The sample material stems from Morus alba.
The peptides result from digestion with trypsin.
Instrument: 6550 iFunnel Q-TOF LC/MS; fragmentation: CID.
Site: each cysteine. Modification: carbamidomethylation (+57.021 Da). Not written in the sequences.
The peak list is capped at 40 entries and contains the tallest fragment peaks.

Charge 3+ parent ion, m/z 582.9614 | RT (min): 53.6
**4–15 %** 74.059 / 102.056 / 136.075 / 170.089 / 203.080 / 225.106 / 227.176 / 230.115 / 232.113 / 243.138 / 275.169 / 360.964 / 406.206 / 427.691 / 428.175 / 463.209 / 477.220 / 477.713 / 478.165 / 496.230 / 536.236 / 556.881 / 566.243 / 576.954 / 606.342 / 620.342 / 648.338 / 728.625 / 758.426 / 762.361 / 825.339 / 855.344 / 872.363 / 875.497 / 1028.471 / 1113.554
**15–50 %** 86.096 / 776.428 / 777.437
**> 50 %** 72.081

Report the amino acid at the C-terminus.
K = lysine.

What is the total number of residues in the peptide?
Length: 17 residues.

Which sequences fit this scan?
TQSNPENTVGVLTMAGK
How sure: secure

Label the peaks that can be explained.
ion	m/z
imm. V	72.081
y1++	74.059
imm. L/I	86.096
b2	230.115
y3	275.169
y4	406.206
internal SNPE	428.175
precursor-H2O+++	576.954
y6	620.342
y8-H2O	758.426
y8	776.428
b8-NH3	855.344
b8	872.363
y9	875.497
b10	1028.471

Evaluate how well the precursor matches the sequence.
Error in ppm: +0.3 (calculated m/z 582.9612).

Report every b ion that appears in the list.
b2, b8 and b10.